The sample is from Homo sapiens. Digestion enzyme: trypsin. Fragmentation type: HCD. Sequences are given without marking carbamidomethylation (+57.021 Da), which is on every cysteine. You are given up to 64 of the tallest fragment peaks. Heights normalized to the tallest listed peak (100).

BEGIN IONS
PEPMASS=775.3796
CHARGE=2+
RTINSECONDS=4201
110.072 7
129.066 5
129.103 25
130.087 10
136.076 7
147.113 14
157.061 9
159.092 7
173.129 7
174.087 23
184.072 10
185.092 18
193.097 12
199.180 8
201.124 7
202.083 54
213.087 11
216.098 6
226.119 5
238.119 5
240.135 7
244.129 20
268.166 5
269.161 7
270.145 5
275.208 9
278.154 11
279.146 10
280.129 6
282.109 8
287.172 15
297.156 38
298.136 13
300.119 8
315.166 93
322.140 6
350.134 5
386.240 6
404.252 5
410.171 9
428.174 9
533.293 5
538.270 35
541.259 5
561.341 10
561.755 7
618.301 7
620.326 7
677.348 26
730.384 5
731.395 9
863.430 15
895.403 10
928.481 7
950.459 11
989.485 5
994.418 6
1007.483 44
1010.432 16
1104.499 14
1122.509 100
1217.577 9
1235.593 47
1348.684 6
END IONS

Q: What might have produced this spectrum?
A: NSLLN[Deamidated]GSWGSEEKK
Probability: 99%

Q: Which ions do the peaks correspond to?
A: 1122.51 (y10) | 315.17 (b3) | 202.08 (b2) | 1235.59 (y11) | 1007.48 (y9) | 297.16 (b3-18) | 677.35 (y6) | 129.10 (y1-18) | 174.09 (a2) | 863.43 (y7) | 287.17 (a3) | 147.11 (y1) | 1104.50 (y10-18) | 298.14 (b3-17) | 950.46 (y8) | 130.09 (y1-17) | 184.07 (b2-18) | 1217.58 (y11-18) | 275.21 (y2) | 561.76 (y10^2+) | 201.12 (int(SL)) | 618.30 (y11^2+) | 173.13 (int(SL-28)) | 620.33 (y5) | 159.09 (immonium W) | 1348.68 (y12) | 386.24 (y3-18) | 404.25 (y3) | 533.29 (y4)

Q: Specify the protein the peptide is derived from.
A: Galectin-4 (LGALS4, P56470), residues 249 to 262.

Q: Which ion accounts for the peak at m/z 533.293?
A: The signal at m/z 533.293 is annotated y4: the last 4 residues (EEKK), charge 1+.

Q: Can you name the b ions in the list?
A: b2 and b3.

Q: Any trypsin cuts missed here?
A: The chain stayed uncut after K13, which makes 1.